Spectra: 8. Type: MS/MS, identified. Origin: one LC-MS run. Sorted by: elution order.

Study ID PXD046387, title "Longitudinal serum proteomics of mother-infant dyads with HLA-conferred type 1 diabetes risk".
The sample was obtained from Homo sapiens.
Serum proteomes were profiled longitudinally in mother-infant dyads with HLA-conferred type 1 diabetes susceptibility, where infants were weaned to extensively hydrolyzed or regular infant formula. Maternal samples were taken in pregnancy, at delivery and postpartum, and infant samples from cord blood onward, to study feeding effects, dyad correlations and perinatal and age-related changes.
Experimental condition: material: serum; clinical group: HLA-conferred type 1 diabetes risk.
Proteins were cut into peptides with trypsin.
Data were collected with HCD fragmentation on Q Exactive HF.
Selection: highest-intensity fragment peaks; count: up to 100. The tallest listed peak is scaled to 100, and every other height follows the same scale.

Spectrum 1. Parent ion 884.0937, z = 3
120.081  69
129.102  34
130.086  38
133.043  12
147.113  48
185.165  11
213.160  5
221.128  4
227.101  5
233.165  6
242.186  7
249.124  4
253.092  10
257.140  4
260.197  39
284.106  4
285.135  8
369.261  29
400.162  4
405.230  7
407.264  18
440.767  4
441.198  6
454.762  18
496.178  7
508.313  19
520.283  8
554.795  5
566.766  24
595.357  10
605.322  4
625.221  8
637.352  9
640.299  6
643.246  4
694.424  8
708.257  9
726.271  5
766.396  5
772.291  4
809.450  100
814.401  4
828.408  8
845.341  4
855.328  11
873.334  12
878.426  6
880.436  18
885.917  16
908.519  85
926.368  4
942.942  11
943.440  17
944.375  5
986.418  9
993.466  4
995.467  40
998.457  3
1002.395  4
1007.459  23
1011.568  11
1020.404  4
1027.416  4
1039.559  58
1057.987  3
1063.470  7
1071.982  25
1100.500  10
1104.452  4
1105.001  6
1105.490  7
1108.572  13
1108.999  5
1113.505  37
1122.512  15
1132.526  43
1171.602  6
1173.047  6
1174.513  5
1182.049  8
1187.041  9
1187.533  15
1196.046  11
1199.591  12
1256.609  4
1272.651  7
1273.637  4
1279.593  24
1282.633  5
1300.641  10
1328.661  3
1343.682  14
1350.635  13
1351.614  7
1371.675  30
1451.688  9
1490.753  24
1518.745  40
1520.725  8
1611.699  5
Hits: {"LVRPEVDVMC(+57.02)TAFHDNEETFLK": "99%"}
Elemental formula: C116H180N30O37S2; Calculated mass: 2649.2567 Da; Protein's organism: Homo sapiens
Fragment annotation: b7 809.45 | b8 908.52 | Imm-F 120.08 | b9 1039.56 | y1 147.11 | y9 1132.53 | b13 1518.75 | y8 995.47 | y2 260.20 | y1-NH3 130.09 | b19-H2O 2+ 1113.51 | y1-H2O 129.10 | b12 1371.68 | b3 369.26 | b18 2+ 1071.98 | a13 1490.75 | y10 1279.59 | y9 2+ 566.77 | b17 2+ 1007.46 | y4 508.31 | y3 407.26 | b8 2+ 454.76 | y7 880.44 | b16 2+ isotope 943.44 | b15 2+ 885.92 | b19 2+ 1122.51 | b20-NH3 2+ 1187.53 | a12 1343.68 | y11 1350.64 | Imm-C(cam) 133.04 | b10 1199.59 | a9 1011.57 | b16 2+ 942.94 | a2 185.17 | b20 2+ 1196.05 | b11 1300.64 | b5 595.36 | HD internal 253.09 | y5 637.35 | y12 1451.69 | b20-H2O 2+ 1187.04 | b14 2+ 828.41 | b9 2+ 520.28 | b6 694.42 | FH internal 285.14 | HDNE internal 496.18 | b7 2+ 405.23 | a11 1272.65 | y2-H2O 242.19 | b18-NH3 2+ 1063.47 | PEVD internal 441.20 | y10 2+ 640.30 | a10 1171.60 | y13 1611.70 | y6 766.40 | b2 213.16 | b11-H2O 1282.63 | PE internal 227.10 | FH-CO internal 257.14 | TF internal 249.12 | TF-CO internal 221.13 | FHD internal 400.16 | b17-H2O 2+ 998.46

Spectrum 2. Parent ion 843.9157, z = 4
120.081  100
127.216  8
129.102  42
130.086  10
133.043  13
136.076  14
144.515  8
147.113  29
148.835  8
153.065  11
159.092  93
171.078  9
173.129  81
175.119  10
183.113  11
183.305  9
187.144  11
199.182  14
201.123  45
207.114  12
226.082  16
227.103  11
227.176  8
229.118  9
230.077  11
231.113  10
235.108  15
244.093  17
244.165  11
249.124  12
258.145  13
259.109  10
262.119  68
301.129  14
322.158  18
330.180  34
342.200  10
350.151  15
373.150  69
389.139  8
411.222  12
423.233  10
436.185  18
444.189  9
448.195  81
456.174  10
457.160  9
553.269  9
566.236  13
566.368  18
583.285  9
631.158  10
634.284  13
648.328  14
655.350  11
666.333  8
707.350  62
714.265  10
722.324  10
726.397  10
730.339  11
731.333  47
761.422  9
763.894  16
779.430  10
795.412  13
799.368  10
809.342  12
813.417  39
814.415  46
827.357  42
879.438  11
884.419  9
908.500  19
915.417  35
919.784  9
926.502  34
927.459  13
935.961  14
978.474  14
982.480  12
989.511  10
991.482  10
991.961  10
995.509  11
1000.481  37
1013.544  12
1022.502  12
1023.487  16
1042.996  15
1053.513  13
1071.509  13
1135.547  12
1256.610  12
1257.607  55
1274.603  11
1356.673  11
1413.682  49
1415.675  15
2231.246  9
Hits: {"FSLLGHASISC(+57.02)TVENETIGVWRPSPPTC(+57.02)EK": "99%"}
Elemental formula: C147H230N40O47S2; Calculated mass: 3371.6278 Da; Protein's organism: Homo sapiens
Fragment annotation: Imm-F 120.08 | Imm-W 159.09 | SL-CO internal 173.13 | y12 2+ 707.35 | y10 1257.61 | y12 1413.68 | y6 731.33 | y14 2+ 814.42 | SL internal 201.12 | y1-H2O 129.10 | b8 813.42 | y17 2+ 1000.48 | y8 915.42 | b9 926.50 | b3-H2O 330.18 | y1 147.11 | b9-H2O 908.50 | y3 436.19 | EN internal 244.09 | y13 2+ 763.89 | EN-H2O internal 226.08 | b2 235.11 | LL-CO internal 199.18 | y16 2+ 935.96 | Imm-C(cam) 133.04 | y2-H2O 258.15 | y16-NH3 2+ 927.46 | y9-H2O 1053.51 | y5 634.28 | b8-H2O 795.41 | y9 1071.51 | b12-H2O 1256.61 | a2 207.11 | b10 1013.54 | b6 655.35 | SL-H2O internal 183.11 | b12 1274.60 | y11 1356.67 | y17-H2O 2+ 991.48 | b7 726.40 | y1-NH3 130.09 | y17-NH3 2+ 991.96 | VE internal 229.12 | LL internal 227.18

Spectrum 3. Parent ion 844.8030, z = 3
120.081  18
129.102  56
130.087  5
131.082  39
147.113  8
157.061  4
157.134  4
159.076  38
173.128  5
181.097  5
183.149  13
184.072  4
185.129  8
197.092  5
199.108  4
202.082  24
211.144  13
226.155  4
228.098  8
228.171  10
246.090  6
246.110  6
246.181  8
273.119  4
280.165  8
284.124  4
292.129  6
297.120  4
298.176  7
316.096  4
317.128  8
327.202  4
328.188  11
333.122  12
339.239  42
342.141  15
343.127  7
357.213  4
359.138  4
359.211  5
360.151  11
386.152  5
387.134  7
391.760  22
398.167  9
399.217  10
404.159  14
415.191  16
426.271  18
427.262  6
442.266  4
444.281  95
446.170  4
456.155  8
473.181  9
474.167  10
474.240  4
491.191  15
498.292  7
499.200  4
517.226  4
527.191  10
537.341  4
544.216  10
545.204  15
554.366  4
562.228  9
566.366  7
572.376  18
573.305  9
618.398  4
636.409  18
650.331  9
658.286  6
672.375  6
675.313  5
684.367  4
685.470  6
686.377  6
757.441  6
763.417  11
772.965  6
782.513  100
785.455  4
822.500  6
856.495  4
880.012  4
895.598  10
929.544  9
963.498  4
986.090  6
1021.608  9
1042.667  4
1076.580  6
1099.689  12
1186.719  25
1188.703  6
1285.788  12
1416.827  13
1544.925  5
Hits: {"SASNMAIVDVKMVSGFIPLKPTVK": "99%"}
Elemental formula: C114H194N28O32S2; Calculated mass: 2531.3855 Da; Protein's organism: Homo sapiens
Fragment annotation: y7 782.51 | y4 444.28 | y1-H2O 129.10 | PLK internal 339.24 | a2 131.08 | b2 159.08 | y11 1186.72 | SN internal 202.08 | y7 2+ 391.76 | Imm-F 120.08 | PLKPTV internal 636.41 | y5 572.38 | y4-H2O 426.27 | b5 491.19 | b4-H2O 342.14 | b6-NH3 545.20 | ASNM internal 404.16 | IP internal 211.14 | y13 1416.83 | IP-CO internal 183.15 | SNM internal 333.12 | y10 1099.69 | y12 1285.79 | b4 360.15 | IVD internal 328.19 | y8 895.60 | b5-NH3 474.17 | b6-H2O 544.22 | y2-H2O 228.17 | y19 2+ 1021.61 | b5-H2O 473.18 | b6 562.23 | y17 2+ 929.54 | y2 246.18 | NMA internal 317.13 | PTV-H2O internal 280.17 | b3-H2O 228.10 | AI internal 185.13 | y1 147.11 | PTV internal 298.18 | b4-NH3 343.13 | SGF internal 292.13 | b3 246.11 | y18 2+ 986.09 | NM internal 246.09 | y14 2+ 772.97 | b7-NH3 658.29 | y15 2+ 822.50 | VKM internal 359.21 | y1-NH3 130.09 | b7 675.31 | y14 1544.93 | PT-H2O internal 181.10 | AI-CO internal 157.13 | KPT internal 327.20 | DVKM internal 474.24 | VDVK internal 442.27 | PT internal 199.11 | SN-H2O internal 184.07 | ASN internal 273.12 | y9 1042.67 | y16 2+ 880.01 | PLKPT internal 537.34 | y5-H2O 554.37 | KP internal 226.16

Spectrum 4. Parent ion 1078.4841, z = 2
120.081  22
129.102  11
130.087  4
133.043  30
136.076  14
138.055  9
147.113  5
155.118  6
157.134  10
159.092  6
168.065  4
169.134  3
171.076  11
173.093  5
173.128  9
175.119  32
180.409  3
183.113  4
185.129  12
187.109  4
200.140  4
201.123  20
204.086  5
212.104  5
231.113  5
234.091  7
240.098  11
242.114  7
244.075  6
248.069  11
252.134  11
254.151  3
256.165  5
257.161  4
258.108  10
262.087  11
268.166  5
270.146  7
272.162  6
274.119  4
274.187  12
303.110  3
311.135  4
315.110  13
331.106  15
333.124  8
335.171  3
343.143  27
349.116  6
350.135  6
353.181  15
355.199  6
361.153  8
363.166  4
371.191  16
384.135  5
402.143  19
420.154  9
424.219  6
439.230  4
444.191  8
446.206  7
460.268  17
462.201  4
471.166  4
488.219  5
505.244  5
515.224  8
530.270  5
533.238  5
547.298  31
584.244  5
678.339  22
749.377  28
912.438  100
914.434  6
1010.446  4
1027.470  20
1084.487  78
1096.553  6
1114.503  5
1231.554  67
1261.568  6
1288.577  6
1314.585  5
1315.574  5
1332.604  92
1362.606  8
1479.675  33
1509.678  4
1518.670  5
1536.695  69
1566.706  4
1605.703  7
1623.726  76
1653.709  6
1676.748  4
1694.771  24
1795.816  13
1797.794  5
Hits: {"LSC(+57.02)TASGFTFGDYAMSWVR": "99%"}
Elemental formula: C96H138N24O29S2; Calculated mass: 2154.9503 Da; Protein's organism: Homo sapiens
Fragment annotation: y7 912.44 | y11 1332.60 | y9 1084.49 | y14 1623.73 | y13 1536.70 | y10 1231.55 | y12 1479.68 | y1 175.12 | y4 547.30 | Imm-C(cam) 133.04 | y6 749.38 | b3-H2O 343.14 | y15 1694.77 | Imm-F 120.08 | y5 678.34 | y8 1027.47 | b2 201.12 | y3 460.27 | SC(+57.02)T-H2O internal 331.11 | Imm-Y 136.08 | C(+57.02)TA-H2O internal 315.11 | y16 1795.82 | y2 274.19 | C(+57.02)T internal 262.09 | SC(+57.02) internal 248.07 | a2 173.13 | SC(+57.02)TA internal 420.15 | C(+57.02)TA internal 333.12 | b4-H2O 444.19 | b5-H2O 515.22 | b3 361.15 | y14-H2O 1605.70 | C(+57.02)T-CO internal 234.09 | Imm-W 159.09 | SC(+57.02)T internal 349.12 | DYA internal 350.14 | C(+57.02)T-H2O internal 244.08 | y13-H2O 1518.67 | y11-NH3 1315.57 | a5 505.24 | TA internal 173.09 | y4-NH3 530.27 | y11-H2O 1314.59 | b5 533.24 | y8-NH3 1010.45 | y2-NH3 257.16 | b4 462.20 | ASGF internal 363.17 | y15-H2O 1676.75 | b2-H2O 183.11 | SW internal 274.12

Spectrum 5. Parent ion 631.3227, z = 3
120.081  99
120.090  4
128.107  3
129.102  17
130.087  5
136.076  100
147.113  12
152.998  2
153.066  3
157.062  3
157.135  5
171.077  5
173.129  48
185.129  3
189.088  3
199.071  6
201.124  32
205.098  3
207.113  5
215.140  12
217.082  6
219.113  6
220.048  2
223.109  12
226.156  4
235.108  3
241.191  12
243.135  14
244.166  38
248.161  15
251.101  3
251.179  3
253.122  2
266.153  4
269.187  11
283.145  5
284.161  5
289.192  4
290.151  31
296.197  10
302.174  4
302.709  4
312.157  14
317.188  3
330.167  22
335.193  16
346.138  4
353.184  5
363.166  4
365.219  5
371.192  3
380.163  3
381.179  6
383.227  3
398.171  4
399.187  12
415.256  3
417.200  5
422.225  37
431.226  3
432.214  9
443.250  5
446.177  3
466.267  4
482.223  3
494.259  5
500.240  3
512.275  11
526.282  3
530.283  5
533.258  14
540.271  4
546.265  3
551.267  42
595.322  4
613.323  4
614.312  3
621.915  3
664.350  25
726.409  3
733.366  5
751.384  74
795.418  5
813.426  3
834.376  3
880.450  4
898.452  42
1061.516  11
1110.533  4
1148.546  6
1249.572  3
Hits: {"LSLESLTSYFSIESSTK": "98%"}
Elemental formula: C84H134N18O31; Calculated mass: 1890.9462 Da; Protein's organism: Homo sapiens
Fragment annotation: Imm-Y 136.08 | Imm-F 120.08 | y7 751.38 | a2 173.13 | y8 898.45 | y5 551.27 | y4 422.23 | b2 201.12 | y6 664.35 | SLE internal 330.17 | y1-H2O 129.10 | y3 335.19 | y2 248.16 | LE internal 243.14 | SLE-H2O internal 312.16 | y5-H2O 533.26 | y1 147.11 | LT internal 215.14 | SY-CO internal 223.11 | y9 1061.52 | b5-H2O 512.28 | b3-H2O 296.20 | ES internal 217.08 | ES-H2O internal 199.07 | y10 1148.55 | b5 530.28 | b4 443.25 | SLT-H2O internal 284.16 | FS-CO internal 207.11 | SLES internal 417.20 | y7-H2O 733.37 | TS-H2O internal 171.08 | y1-NH3 130.09 | SYF internal 398.17 | SLT internal 302.17 | y8-H2O 880.45 | FS internal 235.11 | SY internal 251.10 | a4 415.26 | SYF-H2O internal 380.16 | TS internal 189.09 | b7-H2O 726.41

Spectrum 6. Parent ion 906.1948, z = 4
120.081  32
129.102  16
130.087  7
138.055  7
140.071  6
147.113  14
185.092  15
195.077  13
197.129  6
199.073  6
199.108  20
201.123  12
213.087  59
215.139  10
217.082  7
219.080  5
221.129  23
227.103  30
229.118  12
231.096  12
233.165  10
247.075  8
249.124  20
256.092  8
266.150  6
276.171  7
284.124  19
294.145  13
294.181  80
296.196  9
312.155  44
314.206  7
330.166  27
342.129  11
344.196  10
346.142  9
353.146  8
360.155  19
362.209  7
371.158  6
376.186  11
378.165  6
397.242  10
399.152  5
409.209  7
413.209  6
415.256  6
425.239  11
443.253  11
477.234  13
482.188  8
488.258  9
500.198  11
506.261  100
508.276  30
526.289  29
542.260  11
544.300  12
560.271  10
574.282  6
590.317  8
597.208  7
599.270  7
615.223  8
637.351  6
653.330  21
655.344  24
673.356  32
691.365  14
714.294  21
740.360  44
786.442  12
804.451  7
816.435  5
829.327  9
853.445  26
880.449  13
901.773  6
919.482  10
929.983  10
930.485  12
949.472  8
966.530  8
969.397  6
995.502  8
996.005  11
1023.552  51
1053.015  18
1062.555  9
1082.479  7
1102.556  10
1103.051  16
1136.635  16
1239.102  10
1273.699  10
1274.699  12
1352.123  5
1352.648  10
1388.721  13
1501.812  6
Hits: {"ETVLTFIDPEGSEVDMVEEIDHIGIISFPDFK": "99%"}
Elemental formula: C164H249N35O55S; Calculated mass: 3620.7484 Da; Protein's organism: Homo sapiens
Fragment annotation: y4 506.26 | y2 294.18 | b2-H2O 213.09 | y9 1023.55 | b3-H2O 312.16 | y6 740.36 | Imm-F 120.08 | b6-H2O 673.36 | PE internal 227.10 | b5-H2O 526.29 | b3 330.17 | y7 853.45 | TF-CO internal 221.13 | y5 653.33 | TF internal 249.12 | PE-CO internal 199.11 | PEG internal 284.12 | FPD internal 360.16 | y18 2+ 1053.02 | y10 1136.64 | y19 2+ isotope 1103.05 | y1-H2O 129.10 | y1 147.11 | b6 691.37 | y12 1388.72 | y15 2+ 880.45 | TFID internal 477.23 | y16 2+ isotope 930.49 | ID internal 229.12 | b7-H2O 786.44 | b2 231.10 | b5 544.30 | y11 isotope 1274.70 | TV internal 201.12 | PEGSE internal 500.20 | b4 443.25 | FID internal 376.19 | y17 2+ isotope 996.01 | y11 3+ 425.24 | DPE internal 342.13 | y11 1273.70 | y19 2+ 1102.56 | LT internal 215.14 | LTF-H2O internal 344.20 | y16 2+ 929.98 | y22 2+ 1239.10 | b8 919.48 | VDM internal 346.14 | TVL-H2O internal 296.20 | DM internal 247.08 | y17 2+ 995.50 | y8 966.53 | y2-H2O 276.17 | b7 804.45 | SE internal 217.08 | y3 409.21 | TVL internal 314.21 | y1-NH3 130.09 | PEGSEV internal 599.27 | LTF internal 362.21 | PEGS internal 371.16 | y11 2+ 637.35 | a4 415.26 | SE-H2O internal 199.07 | LT-H2O internal 197.13 | y24 3+ 901.77 | y13 1501.81 | DM-CO internal 219.08 | DPEG internal 399.15

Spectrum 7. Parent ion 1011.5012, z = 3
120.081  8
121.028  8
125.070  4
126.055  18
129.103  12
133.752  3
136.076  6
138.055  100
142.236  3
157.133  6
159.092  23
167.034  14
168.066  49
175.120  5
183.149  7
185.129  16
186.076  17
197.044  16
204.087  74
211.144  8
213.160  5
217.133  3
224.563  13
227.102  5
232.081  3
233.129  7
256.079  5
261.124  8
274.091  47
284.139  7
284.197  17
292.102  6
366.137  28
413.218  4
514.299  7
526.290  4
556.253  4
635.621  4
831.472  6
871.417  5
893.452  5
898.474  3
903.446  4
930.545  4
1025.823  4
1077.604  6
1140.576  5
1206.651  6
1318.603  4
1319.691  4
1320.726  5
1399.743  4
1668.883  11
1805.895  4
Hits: {"LPWPEWMGVMHGYEIEFVFGLPLER": "90%"}
Elemental formula: C146H206N32O35S2; Calculated mass: 3031.4765 Da; Protein's organism: Homo sapiens
Fragment annotation: Imm-W 159.09 | y14 1668.88 | Imm-F 120.08 | b2 211.14 | y4 514.30 | a2 183.15 | y10 1206.65 | Imm-Y 136.08 | y7 831.47 | y9 1077.60 | y1 175.12 | y8 930.55 | y15 1805.90

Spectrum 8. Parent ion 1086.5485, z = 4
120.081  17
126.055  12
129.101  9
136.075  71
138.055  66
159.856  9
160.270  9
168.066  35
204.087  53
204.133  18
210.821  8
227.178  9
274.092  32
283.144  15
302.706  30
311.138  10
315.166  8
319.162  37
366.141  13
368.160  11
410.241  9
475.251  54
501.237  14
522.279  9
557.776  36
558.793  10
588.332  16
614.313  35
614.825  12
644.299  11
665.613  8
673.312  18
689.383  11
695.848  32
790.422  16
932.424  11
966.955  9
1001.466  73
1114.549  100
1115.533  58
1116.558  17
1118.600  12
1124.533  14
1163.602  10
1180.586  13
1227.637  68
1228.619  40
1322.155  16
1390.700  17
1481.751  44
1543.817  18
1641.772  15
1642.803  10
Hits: {"M(+15.99)FHQIWAALLYFYGIILNSIYQC(+57.02)PEHSQLTTLGVDGK": "90%"}
Elemental formula: C202H300N48O55S2; Calculated mass: 4342.1595 Da; Protein's organism: Homo sapiens
Fragment annotation: b9 1114.55 | b8 1001.47 | Imm-Y 136.08 | b10 1227.64 | y20-NH3 2+ 1115.53 | y5 475.25 | y14 1481.75 | y22-NH3 2+ 1228.62 | y3 319.16 | b9 2+ 557.78 | b10 2+ 614.31 | b11 2+ 695.85 | y2 204.13 | b5 673.31 | Imm-F 120.08 | b11 1390.70 | y24 2+ 1322.16 | y6 588.33 | y8 790.42 | YF-CO internal 283.14 | y15 1641.77 | b8 2+ 501.24 | y21 2+ 1180.59 | y11 1118.60 | y7 689.38 | FYG internal 368.16 | YF internal 311.14 | y1-H2O 129.10 | y17 2+ 966.96 | LNS internal 315.17